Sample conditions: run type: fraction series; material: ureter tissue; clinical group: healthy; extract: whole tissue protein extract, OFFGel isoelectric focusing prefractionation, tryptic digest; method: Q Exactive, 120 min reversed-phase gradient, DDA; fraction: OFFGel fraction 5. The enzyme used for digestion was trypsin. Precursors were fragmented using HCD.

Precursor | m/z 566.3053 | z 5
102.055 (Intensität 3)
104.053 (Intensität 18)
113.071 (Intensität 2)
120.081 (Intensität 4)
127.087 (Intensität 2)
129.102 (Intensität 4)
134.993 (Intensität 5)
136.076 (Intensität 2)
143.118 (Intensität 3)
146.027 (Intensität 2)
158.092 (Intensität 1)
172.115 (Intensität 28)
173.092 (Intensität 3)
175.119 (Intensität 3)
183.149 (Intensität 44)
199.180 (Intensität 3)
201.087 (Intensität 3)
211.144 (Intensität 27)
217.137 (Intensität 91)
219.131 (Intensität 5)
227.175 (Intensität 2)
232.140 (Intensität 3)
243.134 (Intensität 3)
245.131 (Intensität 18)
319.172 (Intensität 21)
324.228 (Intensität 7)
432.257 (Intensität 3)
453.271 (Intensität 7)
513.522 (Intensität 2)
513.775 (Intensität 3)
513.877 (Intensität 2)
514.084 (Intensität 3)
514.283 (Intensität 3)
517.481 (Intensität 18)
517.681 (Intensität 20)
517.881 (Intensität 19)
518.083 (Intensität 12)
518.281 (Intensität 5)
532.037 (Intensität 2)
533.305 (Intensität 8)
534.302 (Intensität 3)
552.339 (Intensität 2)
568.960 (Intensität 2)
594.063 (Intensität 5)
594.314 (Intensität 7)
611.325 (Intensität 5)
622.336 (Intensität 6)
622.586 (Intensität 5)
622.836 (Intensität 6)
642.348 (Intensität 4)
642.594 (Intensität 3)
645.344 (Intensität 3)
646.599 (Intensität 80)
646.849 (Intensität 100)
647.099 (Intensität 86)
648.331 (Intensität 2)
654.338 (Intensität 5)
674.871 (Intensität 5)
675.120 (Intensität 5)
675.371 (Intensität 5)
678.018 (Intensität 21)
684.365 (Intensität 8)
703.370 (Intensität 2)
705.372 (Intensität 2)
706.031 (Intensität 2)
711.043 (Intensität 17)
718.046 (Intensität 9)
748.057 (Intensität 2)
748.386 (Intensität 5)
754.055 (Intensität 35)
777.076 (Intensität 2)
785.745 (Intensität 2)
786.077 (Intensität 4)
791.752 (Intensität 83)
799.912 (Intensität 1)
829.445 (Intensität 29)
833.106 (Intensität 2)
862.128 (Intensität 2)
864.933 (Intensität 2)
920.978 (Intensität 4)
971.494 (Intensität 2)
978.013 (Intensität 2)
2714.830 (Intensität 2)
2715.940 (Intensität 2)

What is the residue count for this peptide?
The peptide has 25 residues.

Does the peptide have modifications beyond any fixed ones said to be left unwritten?
The answer is no.

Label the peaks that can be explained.
y1 at 175.119; y2 at 232.140; y3 at 319.172; y4 at 432.257; y5 at 533.305; y6 at 648.331; y12^2+ at 645.344; y16^3+ at 611.325; y17^3+ at 654.338; y18^3+ at 678.018; y19^3+ at 711.043; y20^3+ at 754.055; y21^3+ at 791.752; y22^3+ at 829.445; y23^5+ at 517.481; b2 at 245.131; y1-NH3 at 158.092; a2 at 217.137; int. LPL at 324.228; int. PLLE at 453.271; int. PLLEV at 552.339; immonium E at 102.055; immonium M at 104.053; y23^5+ iso1 at 517.681; y23^5+ iso2 at 517.881; y23^5+ iso3 at 518.083

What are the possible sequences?
MLPLLEVAEKEREALRTEADTISGR [secure, 99%]